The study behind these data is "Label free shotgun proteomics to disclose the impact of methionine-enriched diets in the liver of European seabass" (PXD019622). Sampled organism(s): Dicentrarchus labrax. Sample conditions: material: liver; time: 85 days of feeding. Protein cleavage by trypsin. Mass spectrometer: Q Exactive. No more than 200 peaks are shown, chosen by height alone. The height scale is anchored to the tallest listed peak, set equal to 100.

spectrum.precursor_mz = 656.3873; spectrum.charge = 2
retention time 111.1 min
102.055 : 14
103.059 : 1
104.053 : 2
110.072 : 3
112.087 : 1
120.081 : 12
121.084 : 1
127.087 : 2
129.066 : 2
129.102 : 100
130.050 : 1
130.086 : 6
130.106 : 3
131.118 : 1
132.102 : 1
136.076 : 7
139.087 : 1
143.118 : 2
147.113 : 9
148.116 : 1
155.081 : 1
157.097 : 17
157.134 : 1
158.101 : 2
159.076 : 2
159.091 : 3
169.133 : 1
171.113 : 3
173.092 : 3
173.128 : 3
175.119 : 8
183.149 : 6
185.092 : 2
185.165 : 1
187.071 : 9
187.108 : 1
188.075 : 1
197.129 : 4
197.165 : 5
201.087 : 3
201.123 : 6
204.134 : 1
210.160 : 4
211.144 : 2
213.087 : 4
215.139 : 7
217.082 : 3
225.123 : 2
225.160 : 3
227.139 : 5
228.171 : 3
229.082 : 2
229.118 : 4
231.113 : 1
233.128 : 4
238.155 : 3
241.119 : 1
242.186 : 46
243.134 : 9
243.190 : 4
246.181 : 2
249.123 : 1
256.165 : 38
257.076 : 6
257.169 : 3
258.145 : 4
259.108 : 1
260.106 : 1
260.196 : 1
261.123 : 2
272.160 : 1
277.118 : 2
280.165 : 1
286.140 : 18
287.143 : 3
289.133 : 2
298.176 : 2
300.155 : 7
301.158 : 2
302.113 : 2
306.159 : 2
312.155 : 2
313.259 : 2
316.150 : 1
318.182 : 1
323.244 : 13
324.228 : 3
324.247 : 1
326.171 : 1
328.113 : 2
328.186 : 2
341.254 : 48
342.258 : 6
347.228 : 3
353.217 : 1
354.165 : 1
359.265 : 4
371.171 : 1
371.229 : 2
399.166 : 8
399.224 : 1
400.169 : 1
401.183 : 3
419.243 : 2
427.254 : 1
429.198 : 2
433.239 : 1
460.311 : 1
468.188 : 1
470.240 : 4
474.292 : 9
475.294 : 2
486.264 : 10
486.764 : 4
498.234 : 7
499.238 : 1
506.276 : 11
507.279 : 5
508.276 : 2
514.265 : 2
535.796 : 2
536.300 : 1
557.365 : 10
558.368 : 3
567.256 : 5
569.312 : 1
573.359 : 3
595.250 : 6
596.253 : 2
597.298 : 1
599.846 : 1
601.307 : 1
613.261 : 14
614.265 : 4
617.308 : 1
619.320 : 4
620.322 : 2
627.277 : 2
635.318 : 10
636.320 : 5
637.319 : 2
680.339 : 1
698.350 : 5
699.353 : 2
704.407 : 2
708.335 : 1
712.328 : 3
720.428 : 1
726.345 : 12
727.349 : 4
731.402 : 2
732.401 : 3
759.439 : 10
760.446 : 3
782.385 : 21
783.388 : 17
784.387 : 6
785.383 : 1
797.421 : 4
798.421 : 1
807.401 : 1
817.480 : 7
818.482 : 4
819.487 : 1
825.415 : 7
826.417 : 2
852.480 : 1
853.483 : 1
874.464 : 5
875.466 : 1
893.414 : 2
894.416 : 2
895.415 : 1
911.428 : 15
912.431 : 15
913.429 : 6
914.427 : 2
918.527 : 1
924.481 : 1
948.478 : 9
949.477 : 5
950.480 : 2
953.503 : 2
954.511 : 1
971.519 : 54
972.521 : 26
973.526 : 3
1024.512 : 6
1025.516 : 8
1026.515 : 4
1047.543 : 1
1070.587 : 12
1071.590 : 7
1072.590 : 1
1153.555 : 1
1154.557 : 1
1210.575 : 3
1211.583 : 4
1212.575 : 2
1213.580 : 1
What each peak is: y1+ = 147.113; y2+ = 246.181; y3+ = 359.265; y4+ = 474.292; y5+ = 573.359; y6+ = 759.439; y7+ = 874.464; y8+ = 971.519; y8++ = 486.264; y9+ = 1070.587; y9++ = 535.796; y10++ = 599.846; b2+ = 242.186; b3+ = 341.254; b8+ = 953.503; y1-H2O+ = 129.102; y1-NH3+ = 130.086; y2-H2O+ = 228.171; b2-NH3+ = 225.160; b3-H2O+ = 323.244; b3-NH3+ = 324.228; a3+ = 313.259; internal-VPD = 312.155; internal-VDL = 328.186; internal-PDW = 399.166; internal-DWV = 401.183; internal-VDLV = 427.254; internal-VPDW = 498.234; internal-WVDL = 514.265; internal-PDWVD = 613.261; internal-PDWVDL = 726.345; Imm-W = 159.091; y1-H2O+ iso1 = 130.106; y1+ iso1 = 148.116; b2+ iso1 = 243.190; b3-H2O+ iso1 = 324.247; b3+ iso1 = 342.258; internal-PDW iso1 = 400.169; y4+ iso1 = 475.294; y8++ iso1 = 486.764; internal-VPDW iso1 = 499.238; y9++ iso1 = 536.300; internal-PDWVD iso1 = 614.265; internal-PDWVDL iso1 = 727.349; y6+ iso1 = 760.446; y7+ iso1 = 875.466; b8+ iso1 = 954.511; y8+ iso1 = 972.521; y8+ iso2 = 973.526; y9+ iso1 = 1071.590; y9+ iso2 = 1072.590
Potential peptides: {"LKVPDWVDLVK": 0.99}
Mods: none
Share of listed intensity explained: 45%
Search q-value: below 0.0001